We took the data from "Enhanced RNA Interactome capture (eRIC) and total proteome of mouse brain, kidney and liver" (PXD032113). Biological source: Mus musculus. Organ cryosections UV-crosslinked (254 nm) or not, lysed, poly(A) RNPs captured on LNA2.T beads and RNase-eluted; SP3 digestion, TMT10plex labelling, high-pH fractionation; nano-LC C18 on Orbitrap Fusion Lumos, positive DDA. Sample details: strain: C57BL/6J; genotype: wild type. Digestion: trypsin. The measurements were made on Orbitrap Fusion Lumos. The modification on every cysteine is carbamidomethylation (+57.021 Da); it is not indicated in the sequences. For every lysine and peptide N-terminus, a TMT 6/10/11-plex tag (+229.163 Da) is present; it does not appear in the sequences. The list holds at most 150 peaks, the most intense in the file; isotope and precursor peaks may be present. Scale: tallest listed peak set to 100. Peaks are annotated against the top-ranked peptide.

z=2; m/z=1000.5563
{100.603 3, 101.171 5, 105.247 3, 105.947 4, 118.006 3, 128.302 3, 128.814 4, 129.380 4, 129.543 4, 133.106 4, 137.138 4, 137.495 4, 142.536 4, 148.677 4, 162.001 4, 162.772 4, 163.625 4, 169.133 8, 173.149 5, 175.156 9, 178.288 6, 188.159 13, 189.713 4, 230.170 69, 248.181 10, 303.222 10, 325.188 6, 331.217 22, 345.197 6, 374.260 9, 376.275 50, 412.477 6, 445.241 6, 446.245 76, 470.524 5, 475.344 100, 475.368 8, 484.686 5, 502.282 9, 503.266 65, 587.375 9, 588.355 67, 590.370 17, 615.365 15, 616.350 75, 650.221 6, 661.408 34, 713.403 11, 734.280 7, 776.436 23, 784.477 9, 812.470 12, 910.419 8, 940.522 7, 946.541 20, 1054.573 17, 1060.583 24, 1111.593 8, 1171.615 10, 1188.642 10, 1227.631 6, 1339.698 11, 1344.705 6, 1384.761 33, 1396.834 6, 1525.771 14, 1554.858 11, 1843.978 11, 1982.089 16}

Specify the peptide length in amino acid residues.
15 residues.

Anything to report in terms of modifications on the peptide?
Yes, report deamidation on N2.

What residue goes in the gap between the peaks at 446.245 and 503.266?
The gap comes to 57.021. The residue that fits is glycine (G), residue mass 57.021.

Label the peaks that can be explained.
376.28 = y1 | 475.34 = y2 | 590.37 = y3 | 661.41 = y4 | 776.44 = y5 | 946.54 = y7 | 1060.58 = y8 | 1188.64 = y9 | 1384.76 = y11 | 1554.86 = y13 | 331.22 = b1 | 446.25 = b2 | 503.27 = b3 | 616.35 = b4 | 713.40 = b5 | 812.47 = b6 | 940.52 = b7 | 1054.57 = b8 | 1111.59 = b9 | 1339.70 = b11 | 1525.77 = b13 | 1171.62 = y9-NH3 | 303.22 = a1 | 588.36 = a4 | 784.48 = a6 | 325.19 = int PVQ | 230.17 = intact tag

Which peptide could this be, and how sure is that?
- TN[+0.9840]GLPVQNGIDADVK | 99%

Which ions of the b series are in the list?
b1, b2, b3, b4, b5, b6, b7, b8, b9, b11 and b13.

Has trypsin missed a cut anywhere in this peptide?
Zero missed sites.